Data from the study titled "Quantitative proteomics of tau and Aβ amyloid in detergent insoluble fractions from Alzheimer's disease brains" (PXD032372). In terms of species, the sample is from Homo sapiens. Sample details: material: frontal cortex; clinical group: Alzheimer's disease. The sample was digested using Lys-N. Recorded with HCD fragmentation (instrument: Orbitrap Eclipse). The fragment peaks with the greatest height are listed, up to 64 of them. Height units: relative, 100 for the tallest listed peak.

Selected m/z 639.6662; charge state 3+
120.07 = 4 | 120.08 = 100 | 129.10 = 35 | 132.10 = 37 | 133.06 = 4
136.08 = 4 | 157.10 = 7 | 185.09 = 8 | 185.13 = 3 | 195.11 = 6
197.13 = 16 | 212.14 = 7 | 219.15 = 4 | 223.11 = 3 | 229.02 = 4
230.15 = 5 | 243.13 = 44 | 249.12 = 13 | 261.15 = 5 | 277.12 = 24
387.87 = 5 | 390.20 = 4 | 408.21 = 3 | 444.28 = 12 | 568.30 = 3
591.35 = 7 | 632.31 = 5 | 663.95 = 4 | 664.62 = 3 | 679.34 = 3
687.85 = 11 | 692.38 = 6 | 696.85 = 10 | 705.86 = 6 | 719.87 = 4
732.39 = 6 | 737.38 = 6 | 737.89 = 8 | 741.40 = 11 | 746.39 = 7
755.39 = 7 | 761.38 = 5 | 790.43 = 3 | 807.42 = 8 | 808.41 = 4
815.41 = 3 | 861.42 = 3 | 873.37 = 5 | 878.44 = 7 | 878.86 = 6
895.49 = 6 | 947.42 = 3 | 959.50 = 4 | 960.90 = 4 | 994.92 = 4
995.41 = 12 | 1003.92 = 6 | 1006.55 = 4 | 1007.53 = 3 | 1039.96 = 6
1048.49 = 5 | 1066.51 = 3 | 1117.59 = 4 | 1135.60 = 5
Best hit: KTTIFTDAKESSTVFEL
Match confidence: 0.99
Monoisotopic mass: 1915.9779 Da
Error: -0.6 ppm
Intensity explained: 56%
Bond coverage: 10 of 16
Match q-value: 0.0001
Source protein: Elongin-B (ELOB, Q15370)
Location: 11-27
Taxon: Homo sapiens
Order not fixed by the main ion series: K1-T2, T3-I4, T6-D7, A8-K9, S11-T13
Peaks accounted for: [(120.08, "Imm-F"), (132.10, "y(1)"), (157.10, "b(3)-H2O²⁺"), (212.14, "b(2)-H2O"), (230.15, "b(2)"), (243.13, "y(2)-H2O"), (249.12, "internal-FT"), (261.15, "y(2)"), (277.12, "internal-FE"), (390.20, "y(3)-H2O"), (408.21, "y(3)"), (444.28, "b(4)"), (568.30, "b(10)²⁺"), (591.35, "b(5)"), (696.85, "b(13)-H2O²⁺"), (705.86, "b(13)²⁺"), (746.39, "b(14)-H2O²⁺"), (755.39, "b(14)²⁺"), (807.42, "b(7)"), (1006.55, "b(9)"), (1117.59, "b(10)-H2O"), (1135.60, "b(10)")]